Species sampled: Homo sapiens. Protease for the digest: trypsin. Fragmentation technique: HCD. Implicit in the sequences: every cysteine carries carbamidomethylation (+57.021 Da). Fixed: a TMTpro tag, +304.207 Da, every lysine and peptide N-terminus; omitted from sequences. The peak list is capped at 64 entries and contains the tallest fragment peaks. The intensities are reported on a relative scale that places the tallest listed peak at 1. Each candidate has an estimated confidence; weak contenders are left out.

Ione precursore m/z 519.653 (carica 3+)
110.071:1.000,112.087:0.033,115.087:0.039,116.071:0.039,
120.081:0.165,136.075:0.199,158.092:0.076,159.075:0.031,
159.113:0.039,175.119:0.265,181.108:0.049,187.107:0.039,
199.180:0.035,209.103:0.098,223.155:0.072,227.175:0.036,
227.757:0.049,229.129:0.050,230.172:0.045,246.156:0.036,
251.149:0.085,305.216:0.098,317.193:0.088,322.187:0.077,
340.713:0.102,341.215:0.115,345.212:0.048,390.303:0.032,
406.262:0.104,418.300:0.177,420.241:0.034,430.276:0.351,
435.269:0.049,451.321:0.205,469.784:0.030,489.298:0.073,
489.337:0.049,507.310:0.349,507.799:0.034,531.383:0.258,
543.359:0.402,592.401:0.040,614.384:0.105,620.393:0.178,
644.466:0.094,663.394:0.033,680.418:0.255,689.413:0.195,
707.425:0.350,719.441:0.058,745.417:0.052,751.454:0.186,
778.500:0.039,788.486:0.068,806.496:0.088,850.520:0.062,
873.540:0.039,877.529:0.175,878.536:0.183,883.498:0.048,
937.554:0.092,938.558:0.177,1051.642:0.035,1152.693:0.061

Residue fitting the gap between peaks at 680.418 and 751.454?
Measured gap 71.036 versus residue mass 71.037: a match to alanine (A).

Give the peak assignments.
175.119 → y1
246.156 → y2
317.193 → y3
430.276 → y4
543.359 → y5
680.418 → y6
340.713 → y6^2+
751.454 → y7
850.520 → y8
937.554 → y9
406.262 → b1
507.310 → b2
620.393 → b3
707.425 → b4
806.496 → b5
877.529 → b6
507.799 → b7^2+
158.092 → y1-NH3
229.129 → y2-NH3
663.394 → y6-NH3
489.298 → b2-H2O
689.413 → b4-H2O
788.486 → b5-H2O
592.401 → a3
778.500 → a5
159.113 → int(SV-CO)
181.108 → int(AH-CO)
187.107 → int(SV)
199.180 → int(LL-CO)
209.103 → int(AH)
223.155 → int(HL-CO)
227.175 → int(LL)
251.149 → int(HL)
322.187 → int(AHL)
435.269 → int(AHLL)
110.071 → Imm-H
112.087 → Imm-R-NH3
305.216 → cleaved tag
878.536 → b6 isotope

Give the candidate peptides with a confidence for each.
TTISVAHLLAAR
Posterior probability: 99%

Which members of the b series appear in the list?
b1, b2, b3, b4, b5, b6 and b7.

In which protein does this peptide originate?
Protein FAM98A (FAM98A, Q8NCA5), residues 261 to 272.